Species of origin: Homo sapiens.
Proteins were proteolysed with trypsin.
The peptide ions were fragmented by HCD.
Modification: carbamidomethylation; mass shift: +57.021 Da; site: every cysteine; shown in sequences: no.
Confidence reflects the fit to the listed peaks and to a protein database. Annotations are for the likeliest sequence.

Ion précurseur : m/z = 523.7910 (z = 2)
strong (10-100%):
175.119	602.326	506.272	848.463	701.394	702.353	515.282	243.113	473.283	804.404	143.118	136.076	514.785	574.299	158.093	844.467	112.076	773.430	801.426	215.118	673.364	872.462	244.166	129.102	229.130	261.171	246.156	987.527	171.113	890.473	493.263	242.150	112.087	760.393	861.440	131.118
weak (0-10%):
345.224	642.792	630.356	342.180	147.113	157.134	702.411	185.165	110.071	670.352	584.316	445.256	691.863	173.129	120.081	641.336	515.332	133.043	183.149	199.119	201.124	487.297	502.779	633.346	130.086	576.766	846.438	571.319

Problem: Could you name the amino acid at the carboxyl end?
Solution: R = arginine.

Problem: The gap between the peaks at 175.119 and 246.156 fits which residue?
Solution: It works out to 71.037, which fits alanine (A) (residue mass 71.037).

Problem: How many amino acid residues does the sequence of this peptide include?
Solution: 8 residues in total.

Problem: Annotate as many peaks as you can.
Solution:
  175.12 y1
  246.16 y2
  345.22 y3
  473.28 y4
  602.33 y5
  701.39 y6
  848.46 y7
  199.12 b1
  445.26 b3
  574.30 b4
  702.35 b5
  801.43 b6
  872.46 b7
  158.09 y1-NH3
  229.13 y2-NH3
  584.32 y5-H2O
  773.43 a6
  844.47 a7
  514.79 p-H2O++
  515.28 p-NH3++
  143.12 int. VA-CO
  171.11 int. VA
  112.09 immonium R-NH3
  120.08 immonium F

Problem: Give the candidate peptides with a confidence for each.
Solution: [Acetyl]-RFVEQVAR (confidence 0.99)

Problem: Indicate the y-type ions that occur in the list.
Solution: y1, y2, y3, y4, y5, y6 and y7.

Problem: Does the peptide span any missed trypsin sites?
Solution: Number missed: 1, directly after R1.

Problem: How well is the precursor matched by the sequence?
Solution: Taking 523.7907 as the calculated m/z, the error equals +0.5 ppm.

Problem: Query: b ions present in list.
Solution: b1, b3, b4, b5, b6 and b7.